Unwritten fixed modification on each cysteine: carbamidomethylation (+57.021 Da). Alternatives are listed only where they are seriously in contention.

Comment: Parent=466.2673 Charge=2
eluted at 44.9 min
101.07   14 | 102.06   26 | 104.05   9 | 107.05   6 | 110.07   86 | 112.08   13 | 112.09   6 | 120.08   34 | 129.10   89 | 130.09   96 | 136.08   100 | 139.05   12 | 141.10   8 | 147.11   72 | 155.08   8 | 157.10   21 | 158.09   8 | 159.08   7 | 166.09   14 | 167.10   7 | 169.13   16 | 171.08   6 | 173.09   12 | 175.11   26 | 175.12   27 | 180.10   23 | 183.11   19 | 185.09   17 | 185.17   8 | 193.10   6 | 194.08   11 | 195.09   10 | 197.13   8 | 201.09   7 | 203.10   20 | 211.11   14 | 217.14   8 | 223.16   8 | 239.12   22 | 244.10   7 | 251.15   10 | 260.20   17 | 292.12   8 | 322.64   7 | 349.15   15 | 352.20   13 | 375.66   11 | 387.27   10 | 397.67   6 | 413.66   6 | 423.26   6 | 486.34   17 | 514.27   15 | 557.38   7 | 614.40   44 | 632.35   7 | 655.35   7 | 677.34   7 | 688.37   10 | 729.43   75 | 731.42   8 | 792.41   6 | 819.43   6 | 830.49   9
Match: TTDGAVLVR
Est. probability: 0.99
Monoisotopic mass: 930.5134 Da; Share of listed intensity explained: 22%; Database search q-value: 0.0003; Protein match: Nodal modulator 1 (A0A8R2LWA9); Position in protein: 991-999; Organism: Bombyx mori; Precursor neutral mass: 930.520 Da
Labelled peaks: y(7) at 729.43 | y(6) at 614.40 | y(1) at 175.12 | a(2) at 175.11 | b(2) at 203.10 | b(2)-H2O at 185.09 | y(4) at 486.34 | y(3) at 387.27 | y(8) at 830.49 | y(1)-NH3 at 158.09 | y(5) at 557.38 | int DGA at 244.10 | imm(R-NH3) at 112.09

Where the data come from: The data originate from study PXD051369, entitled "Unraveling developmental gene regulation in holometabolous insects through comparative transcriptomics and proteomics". The specimen is from Bombyx mori. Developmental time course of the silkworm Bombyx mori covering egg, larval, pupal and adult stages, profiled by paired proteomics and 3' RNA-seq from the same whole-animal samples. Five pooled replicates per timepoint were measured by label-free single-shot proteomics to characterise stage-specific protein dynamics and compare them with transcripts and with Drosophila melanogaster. Experimental condition: material: whole animal; time: egg, freshly laid (white); stage: egg. Digest: trypsin. Fragment spectra were generated by HCD and measured on Orbitrap Exploris 480.